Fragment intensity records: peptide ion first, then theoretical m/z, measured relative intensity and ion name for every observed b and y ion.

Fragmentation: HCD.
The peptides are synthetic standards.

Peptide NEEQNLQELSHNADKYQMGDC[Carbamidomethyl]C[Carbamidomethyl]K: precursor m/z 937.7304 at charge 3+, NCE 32
147.1128/9 (y1)
244.0928/100 (b2)
307.1435/40 (y2)
373.1354/56 (b3)
467.1741/72 (y3)
501.1940/16 (b4)
582.2010/18 (y4)
595.2436/6 (y9^2+)
615.2369/11 (b5)
639.2225/69 (y5)
728.3210/14 (b6)
745.2971/9 (y12^2+)
770.2630/71 (y6)
813.8265/28 (y13^2+)
857.3425/40 (y14^2+)
898.3216/27 (y7)
913.8846/23 (y15^2+)
978.4059/24 (y16^2+)
1042.4352/20 (y17^2+)
1061.3849/49 (y8)
1098.9772/30 (y18^2+)
1155.9987/34 (y19^2+)
1189.4799/31 (y9)
1220.0280/8 (y20^2+)
1284.5492/15 (y21^2+)
1304.5068/18 (y10)
1375.5439/18 (y11)
1489.5868/22 (y12)
1507.6771/5 (b13)
1626.6458/12 (y13)
1713.6777/13 (y14)

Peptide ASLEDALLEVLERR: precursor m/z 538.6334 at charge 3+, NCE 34
159.0764/28 (b2)
166.1137/3 (y2^2+)
175.1190/16 (y1)
272.1605/2 (b3)
331.2201/18 (y2)
336.7112/6 (y5^2+)
401.2325/3 (y6^2+)
457.7745/10 (y7^2+)
514.3166/12 (y8^2+)
549.8351/52 (y9^2+)
573.3467/1 (y4)
607.3486/80 (y10^2+)
671.8699/100 (y11^2+)
728.4119/58 (y12^2+)
771.9279/27 (y13^2+)
801.4577/1 (y6)
914.5418/1 (y7)

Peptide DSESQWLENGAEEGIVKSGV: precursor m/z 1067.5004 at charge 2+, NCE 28
118.0863/2 (y1)
175.1077/1 (y2)
203.0663/8 (b2)
262.1397/5 (y3)
332.1089/20 (b3)
390.2347/100 (y4)
419.1409/16 (b4)
489.3031/58 (y5)
547.1995/23 (b5)
602.3872/7 (y6)
659.4086/31 (y7)
733.2787/44 (b6)
788.4512/21 (y8)
794.4043/5 (y15^2+)
846.3629/24 (b7)
858.4336/3 (y16^2+)
901.9496/3 (y17^2+)
917.4938/19 (y9)
966.4709/2 (y18^2+)
975.4054/12 (b8)
988.5309/11 (y10)
1045.5524/31 (y11)
1089.4484/3 (b9)
1146.4698/5 (b10)
1159.5953/41 (y12)
1217.5070/3 (b11)
1288.6379/42 (y13)
1401.7220/27 (y14)
1587.8013/5 (y15)

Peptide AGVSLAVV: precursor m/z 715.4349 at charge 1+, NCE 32
217.1547/45 (y2)
228.1343/31 (b3)
288.1918/12 (y3)
315.1663/49 (b4)
401.2758/6 (y4)
428.2504/61 (b5)
499.2875/100 (b6)
598.3559/13 (b7)

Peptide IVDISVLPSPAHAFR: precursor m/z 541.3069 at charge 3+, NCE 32
175.1190/2 (y1)
213.1598/20 (b2)
265.6453/2 (y4^2+)
322.1874/1 (y2)
328.1867/27 (b3)
349.6903/18 (y6^2+)
393.2063/6 (y7^2+)
441.2708/2 (b4)
441.7327/37 (y8^2+)
498.2747/18 (y9^2+)
528.3028/4 (b5)
530.2834/4 (y4)
591.3250/5 (y11^2+)
601.3205/2 (y5)
627.3712/1 (b6)
647.8669/1 (y12^2+)
698.3733/21 (y6)
705.3804/2 (y13^2+)
785.4053/8 (y7)
882.4581/100 (y8)
995.5421/17 (y9)
1094.6106/3 (y10)
1181.6426/4 (y11)